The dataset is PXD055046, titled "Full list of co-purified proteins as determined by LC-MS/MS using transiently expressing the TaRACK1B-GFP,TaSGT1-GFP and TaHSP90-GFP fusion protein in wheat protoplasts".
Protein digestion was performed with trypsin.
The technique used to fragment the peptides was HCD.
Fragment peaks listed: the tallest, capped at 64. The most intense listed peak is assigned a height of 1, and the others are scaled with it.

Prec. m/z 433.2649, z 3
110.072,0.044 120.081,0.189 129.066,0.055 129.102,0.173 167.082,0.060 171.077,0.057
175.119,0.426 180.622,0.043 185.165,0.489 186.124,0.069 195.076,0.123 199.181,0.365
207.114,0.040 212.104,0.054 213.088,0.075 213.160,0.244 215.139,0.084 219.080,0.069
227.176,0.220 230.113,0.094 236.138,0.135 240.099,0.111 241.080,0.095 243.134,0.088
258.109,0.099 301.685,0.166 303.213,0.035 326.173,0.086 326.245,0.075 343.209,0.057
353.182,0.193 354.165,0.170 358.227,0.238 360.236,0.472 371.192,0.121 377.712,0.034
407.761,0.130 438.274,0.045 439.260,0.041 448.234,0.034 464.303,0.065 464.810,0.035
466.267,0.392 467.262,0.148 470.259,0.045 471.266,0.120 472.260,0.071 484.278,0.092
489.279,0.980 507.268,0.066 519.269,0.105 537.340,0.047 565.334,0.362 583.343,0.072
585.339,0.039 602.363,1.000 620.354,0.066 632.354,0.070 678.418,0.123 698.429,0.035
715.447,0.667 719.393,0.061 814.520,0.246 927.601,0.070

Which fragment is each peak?
y5+ = 602.36, y4+ = 489.28, y6+ = 715.45, LV-CO internal = 185.17, y3+ = 360.24, y1+ = 175.12, b4-H2O+ = 466.27, IL-CO internal = 199.18, b5-H2O+ = 565.33, y7+ = 814.52, LV internal = 213.16, y6++ = 358.23, IL internal = 227.18, b3-H2O+ = 353.18, b3-NH3+ = 354.17, y5++ = 301.69, y4-H2O++ = 236.14, y7++ = 407.76, b6-H2O+ = 678.42, b3+ = 371.19, y4-H2O+ = 471.27, b2-H2O+ = 240.10, b2+ = 258.11, b2-NH3+ = 241.08, a2+ = 230.11, b4+ = 484.28, EI internal = 243.13, EI-CO internal = 215.14, ILV internal = 326.25, b5+ = 583.34, y8+ = 927.60, GK internal = 186.12, y8++ = 464.30, y3-NH3+ = 343.21, y3++ = 180.62, y5-NH3+ = 585.34, y2+ = 303.21

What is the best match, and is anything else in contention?
QEILVLIEGKR, probability 0.99